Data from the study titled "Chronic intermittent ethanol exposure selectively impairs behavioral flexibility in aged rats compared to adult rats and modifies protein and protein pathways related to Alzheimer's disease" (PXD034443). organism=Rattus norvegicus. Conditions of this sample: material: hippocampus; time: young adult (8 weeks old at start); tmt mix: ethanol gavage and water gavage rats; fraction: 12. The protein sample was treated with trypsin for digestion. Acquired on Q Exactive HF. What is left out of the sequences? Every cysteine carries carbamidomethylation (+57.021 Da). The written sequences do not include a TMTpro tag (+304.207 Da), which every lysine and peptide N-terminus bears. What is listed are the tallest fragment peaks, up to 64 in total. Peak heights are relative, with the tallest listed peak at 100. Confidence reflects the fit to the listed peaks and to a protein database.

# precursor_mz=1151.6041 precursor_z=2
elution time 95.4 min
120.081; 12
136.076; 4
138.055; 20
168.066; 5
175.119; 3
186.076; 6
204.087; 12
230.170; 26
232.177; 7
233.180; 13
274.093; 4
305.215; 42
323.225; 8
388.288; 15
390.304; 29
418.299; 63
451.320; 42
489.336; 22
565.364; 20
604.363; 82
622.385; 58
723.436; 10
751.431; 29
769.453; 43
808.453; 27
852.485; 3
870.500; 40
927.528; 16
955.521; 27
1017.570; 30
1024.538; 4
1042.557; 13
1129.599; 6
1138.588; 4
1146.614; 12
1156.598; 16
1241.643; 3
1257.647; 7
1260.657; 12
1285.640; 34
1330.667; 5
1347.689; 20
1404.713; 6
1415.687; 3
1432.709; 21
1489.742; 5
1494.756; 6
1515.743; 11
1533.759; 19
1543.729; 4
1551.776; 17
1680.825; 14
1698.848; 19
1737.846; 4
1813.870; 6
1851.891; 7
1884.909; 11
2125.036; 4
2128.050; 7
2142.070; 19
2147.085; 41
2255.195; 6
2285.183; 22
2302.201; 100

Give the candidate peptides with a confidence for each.
IADFGFSNEFTFGNK (confidence 99%)

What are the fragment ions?
451.320 is y1, 565.364 is y2, 622.385 is y3, 769.453 is y4, 870.500 is y5, 1017.570 is y6, 1146.614 is y7, 1260.657 is y8, 1347.689 is y9, 1494.756 is y10, 1551.776 is y11, 1698.848 is y12, 1813.870 is y13, 1884.909 is y14, 418.299 is b1, 489.336 is b2, 604.363 is b3, 751.431 is b4, 808.453 is b5, 955.521 is b6, 1042.557 is b7, 1156.598 is b8, 1285.640 is b9, 1432.709 is b10, 1533.759 is b11, 1680.825 is b12, 1737.846 is b13, 1851.891 is b14, 852.485 is y5-H2O, 1330.667 is y9-NH3, 1024.538 is b7-H2O, 1138.588 is b8-H2O, 1415.687 is b10-NH3, 1515.743 is b11-H2O, 390.304 is a1, 723.436 is a4, 927.528 is a6, 1257.647 is a9, 1404.713 is a10, 2302.201 is precursor, 120.081 is imm. F, 305.215 is intact tag

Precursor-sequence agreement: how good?
The computed m/z is 1151.6036; the error is therefore +0.4 ppm.

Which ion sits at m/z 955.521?
The identity of the m/z 955.521 peak is b6: the first 6 residues (IADFGF), charge 1+.

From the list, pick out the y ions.
y1, y2, y3, y4, y5, y6, y7, y8, y9, y10, y11, y12, y13 and y14.

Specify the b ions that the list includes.
b1, b2, b3, b4, b5, b6, b7, b8, b9, b10, b11, b12, b13 and b14.